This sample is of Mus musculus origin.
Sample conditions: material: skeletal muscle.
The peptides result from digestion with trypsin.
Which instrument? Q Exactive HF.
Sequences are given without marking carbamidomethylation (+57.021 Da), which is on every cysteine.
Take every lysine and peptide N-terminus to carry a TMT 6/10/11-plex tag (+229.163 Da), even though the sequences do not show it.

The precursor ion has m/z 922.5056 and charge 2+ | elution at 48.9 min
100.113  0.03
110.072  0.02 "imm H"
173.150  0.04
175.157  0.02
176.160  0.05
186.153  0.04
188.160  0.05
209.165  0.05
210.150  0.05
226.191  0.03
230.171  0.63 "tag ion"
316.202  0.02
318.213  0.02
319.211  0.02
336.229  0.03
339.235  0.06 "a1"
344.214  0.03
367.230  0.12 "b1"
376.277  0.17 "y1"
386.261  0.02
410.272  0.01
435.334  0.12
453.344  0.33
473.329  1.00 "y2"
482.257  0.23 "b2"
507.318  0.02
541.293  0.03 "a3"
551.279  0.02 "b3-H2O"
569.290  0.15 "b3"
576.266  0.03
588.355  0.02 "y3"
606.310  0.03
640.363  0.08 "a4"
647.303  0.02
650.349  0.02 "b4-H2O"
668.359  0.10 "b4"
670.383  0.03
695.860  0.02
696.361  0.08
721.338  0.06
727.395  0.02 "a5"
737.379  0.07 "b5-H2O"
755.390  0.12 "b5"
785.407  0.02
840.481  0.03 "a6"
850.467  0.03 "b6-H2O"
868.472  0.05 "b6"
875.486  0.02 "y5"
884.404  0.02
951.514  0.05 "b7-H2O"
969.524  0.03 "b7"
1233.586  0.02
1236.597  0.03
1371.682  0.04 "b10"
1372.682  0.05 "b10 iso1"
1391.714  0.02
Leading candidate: HDSVSLTWTDPK (firm, 99%)
Modifications: only the fixed ones | Formula: C77[13C]8H132N18[15N]2O25 | Calculated mass: 1842.9882 Da | Bond coverage: 10 of 11 | From protein: Titin (Ttn, A2ASS6) | Location: 21978-21989 | Species: Mus musculus | Measured neutral mass: 1842.997 Da | Order taken from the database: W8-T9